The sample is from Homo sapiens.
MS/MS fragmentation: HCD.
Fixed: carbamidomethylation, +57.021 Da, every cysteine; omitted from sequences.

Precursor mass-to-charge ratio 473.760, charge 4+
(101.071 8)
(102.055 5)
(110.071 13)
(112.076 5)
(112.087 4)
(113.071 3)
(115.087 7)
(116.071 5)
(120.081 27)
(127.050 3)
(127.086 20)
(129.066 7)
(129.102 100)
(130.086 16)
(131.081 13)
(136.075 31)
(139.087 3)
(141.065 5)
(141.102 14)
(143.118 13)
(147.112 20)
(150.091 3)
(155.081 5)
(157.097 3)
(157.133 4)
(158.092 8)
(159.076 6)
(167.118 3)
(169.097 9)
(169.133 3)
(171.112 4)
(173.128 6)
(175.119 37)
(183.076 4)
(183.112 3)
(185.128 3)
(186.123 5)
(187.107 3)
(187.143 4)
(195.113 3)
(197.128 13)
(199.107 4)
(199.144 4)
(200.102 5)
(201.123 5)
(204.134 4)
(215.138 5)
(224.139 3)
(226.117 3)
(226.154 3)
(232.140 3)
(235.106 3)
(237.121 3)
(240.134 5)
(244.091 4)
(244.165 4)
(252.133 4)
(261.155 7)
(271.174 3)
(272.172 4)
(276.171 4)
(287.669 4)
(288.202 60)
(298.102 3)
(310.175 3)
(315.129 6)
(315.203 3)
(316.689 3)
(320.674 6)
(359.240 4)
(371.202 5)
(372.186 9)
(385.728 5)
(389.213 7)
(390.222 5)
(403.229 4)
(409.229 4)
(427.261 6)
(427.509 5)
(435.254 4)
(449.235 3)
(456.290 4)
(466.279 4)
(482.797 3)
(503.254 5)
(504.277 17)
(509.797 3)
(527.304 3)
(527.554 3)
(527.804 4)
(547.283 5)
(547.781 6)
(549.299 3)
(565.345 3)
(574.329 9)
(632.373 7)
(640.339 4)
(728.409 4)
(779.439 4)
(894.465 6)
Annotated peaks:
y2	288.202
y1	175.119
Imm-F	120.081
b2-17^2	127.086
y4	504.277
y1-17	158.092
Imm-Q	101.071
y5	632.373
y7	894.465
y9^2 iso1	547.781
internal AQD	315.129
Imm-E	102.055
y9^2	547.283
y8-17^2	503.254
y6^2	390.222
Imm-R-17	112.087
y6	779.439
y3	403.229
y2-17	271.174
y5^2	316.689
Ranking: {"RLMREIAQDFKTDLR": "very high"}
Modifications: none
Formula: C81H138N26O24S
Bonds covered: 8 of 14